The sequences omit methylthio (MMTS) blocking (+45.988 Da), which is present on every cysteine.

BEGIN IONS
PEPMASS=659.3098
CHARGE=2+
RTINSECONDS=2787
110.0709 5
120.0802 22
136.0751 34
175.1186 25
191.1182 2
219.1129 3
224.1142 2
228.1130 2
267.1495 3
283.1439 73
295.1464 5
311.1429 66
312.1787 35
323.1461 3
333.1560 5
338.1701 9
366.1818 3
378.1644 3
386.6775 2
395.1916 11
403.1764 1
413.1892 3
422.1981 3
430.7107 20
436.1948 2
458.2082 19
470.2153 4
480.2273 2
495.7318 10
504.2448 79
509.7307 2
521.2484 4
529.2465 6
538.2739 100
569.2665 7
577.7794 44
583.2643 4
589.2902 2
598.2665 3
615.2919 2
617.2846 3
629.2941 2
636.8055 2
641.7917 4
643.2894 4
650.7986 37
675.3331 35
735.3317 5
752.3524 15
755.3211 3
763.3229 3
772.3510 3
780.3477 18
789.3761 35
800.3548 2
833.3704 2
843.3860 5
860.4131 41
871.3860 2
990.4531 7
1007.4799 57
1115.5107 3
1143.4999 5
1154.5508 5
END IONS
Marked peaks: [(538.2739, "y4"), (504.2448, "y8++"), (283.1439, "a2"), (311.1429, "b2"), (1007.4799, "y8"), (577.7794, "y9++"), (860.4131, "y7"), (650.7986, "p-NH3++"), (312.1787, "y2"), (789.3761, "y6"), (675.3331, "y5"), (136.0751, "imm. Y"), (175.1186, "y1"), (120.0802, "imm. F"), (430.7107, "y7++"), (458.2082, "b3"), (780.3477, "b6"), (752.3524, "a6"), (395.1916, "y6++"), (495.7318, "y8-NH3++"), (338.1701, "y5++"), (569.2665, "y9-NH3++"), (990.4531, "y8-NH3"), (529.2465, "b4"), (110.0709, "imm. H"), (1154.5508, "y9"), (1143.4999, "b9"), (333.1560, "internal-FAN"), (295.1464, "internal-FF"), (843.3860, "y7-NH3"), (643.2894, "b5"), (470.2153, "internal-FANH"), (521.2484, "y4-NH3"), (772.3510, "y6-NH3"), (219.1129, "internal-FA"), (422.1981, "y7-NH3++"), (366.1818, "internal-FFA"), (267.1495, "internal-FF-CO"), (763.3229, "b6-NH3"), (323.1461, "internal-ANH"), (1115.5107, "a9"), (386.6775, "y6-NH3++"), (191.1182, "internal-FA-CO"), (480.2273, "internal-FFAN"), (615.2919, "a5")]
What it could be:
* YFFANHPEHR, 0.99
Mods: none
Chemical formula: C62H80N18O15
Theoretical neutral mass: 1316.6051 Da
Taxon: Heligmosomoides polygyrus
Neutral mass: 1316.605 Da
Order not fixed by the main ion series: P7-E8

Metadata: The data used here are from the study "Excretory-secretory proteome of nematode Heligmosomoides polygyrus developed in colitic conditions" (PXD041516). Taxon: Heligmosomoides polygyrus bakeri. Digestion enzyme: trypsin. The data come from LTQ Orbitrap Elite.